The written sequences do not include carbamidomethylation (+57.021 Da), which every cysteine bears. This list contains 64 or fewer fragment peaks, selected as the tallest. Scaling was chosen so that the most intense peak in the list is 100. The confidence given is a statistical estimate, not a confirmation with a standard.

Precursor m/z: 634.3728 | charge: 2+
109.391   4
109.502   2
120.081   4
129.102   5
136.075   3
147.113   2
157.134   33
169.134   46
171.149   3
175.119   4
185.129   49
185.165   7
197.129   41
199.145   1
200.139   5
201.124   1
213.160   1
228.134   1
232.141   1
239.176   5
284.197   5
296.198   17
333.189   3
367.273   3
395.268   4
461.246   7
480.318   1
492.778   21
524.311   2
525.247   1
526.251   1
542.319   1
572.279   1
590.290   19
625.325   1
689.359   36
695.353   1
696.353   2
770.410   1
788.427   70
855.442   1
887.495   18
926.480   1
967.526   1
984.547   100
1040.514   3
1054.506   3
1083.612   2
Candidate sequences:
1. ALVPVVVEQTGR	99%
PTMs: none
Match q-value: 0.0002
Source protein: ATP-dependent Clp protease proteolytic subunit (clpP1, Q180F0)
Protein positions: 2-13
Measured neutral mass: 1266.731 Da
Residues whose order the peaks leave open: A1-L2
Ion assignments:
- y1, 175.119
- y2, 232.141
- y3, 333.189
- y4, 461.246
- y5, 590.290
- y6, 689.359
- y7, 788.427
- y8, 887.495
- y9, 984.547
- y9 2+, 492.778
- y10, 1083.612
- b2, 185.129
- b3, 284.197
- b5, 480.318
- y5-H2O, 572.279
- y7-H2O, 770.410
- y9-NH3, 967.526
- a2, 157.134
- int(VP-CO), 169.134
- int(VV-CO), 171.149
- int(LV-CO), 185.165
- int(VP), 197.129
- int(VV), 199.145
- int(LV), 213.160
- int(VPV), 296.198
- int(VPVV), 395.268
- int(PVVVE), 524.311

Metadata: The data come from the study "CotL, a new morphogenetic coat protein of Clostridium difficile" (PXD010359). Species sampled: Clostridioides difficile 630. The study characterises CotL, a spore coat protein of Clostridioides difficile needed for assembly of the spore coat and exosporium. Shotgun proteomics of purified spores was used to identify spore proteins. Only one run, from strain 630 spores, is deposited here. Conditions of this sample: strain: 630; material: spores; extract: total spore proteins, urea 8 M. The digesting enzyme was trypsin. MS2 spectra: HCD, acquired on Q Exactive HF.